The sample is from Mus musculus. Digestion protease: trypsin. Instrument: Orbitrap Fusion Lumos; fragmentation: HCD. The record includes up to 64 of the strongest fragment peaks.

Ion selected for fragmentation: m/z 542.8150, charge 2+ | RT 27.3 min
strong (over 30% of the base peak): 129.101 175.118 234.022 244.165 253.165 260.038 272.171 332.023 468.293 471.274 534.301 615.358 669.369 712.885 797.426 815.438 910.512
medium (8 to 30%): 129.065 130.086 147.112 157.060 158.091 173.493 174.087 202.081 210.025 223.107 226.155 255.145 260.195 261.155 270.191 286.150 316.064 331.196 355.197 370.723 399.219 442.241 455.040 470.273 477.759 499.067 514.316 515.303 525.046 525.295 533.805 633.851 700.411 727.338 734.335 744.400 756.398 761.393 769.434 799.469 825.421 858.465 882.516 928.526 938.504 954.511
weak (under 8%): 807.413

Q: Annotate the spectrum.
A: 158.091 (y1-NH3), 175.118 (y1), 253.165 (b2-NH3), 270.191 (b2), 399.219 (b7^2), 470.273 (b4), 477.759 (y8-NH3^2), 533.805 (p-H2O^2), 534.301 (p-NH3^2), 615.358 (y5), 669.369 (b6), 744.400 (y6), 769.434 (a7), 797.426 (b7), 815.438 (y7), 882.516 (a8), 910.512 (b8), 954.511 (y8-NH3)

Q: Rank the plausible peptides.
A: LRAEAQQLR
Confidence: 99%
Next best: nothing close

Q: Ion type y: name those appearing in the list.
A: y1, y5, y6 and y7.

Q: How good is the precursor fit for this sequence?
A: Against the calculated m/z of 542.8147, the error is +0.5 ppm.

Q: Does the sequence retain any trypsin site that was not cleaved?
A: Uncut after R2; total 1.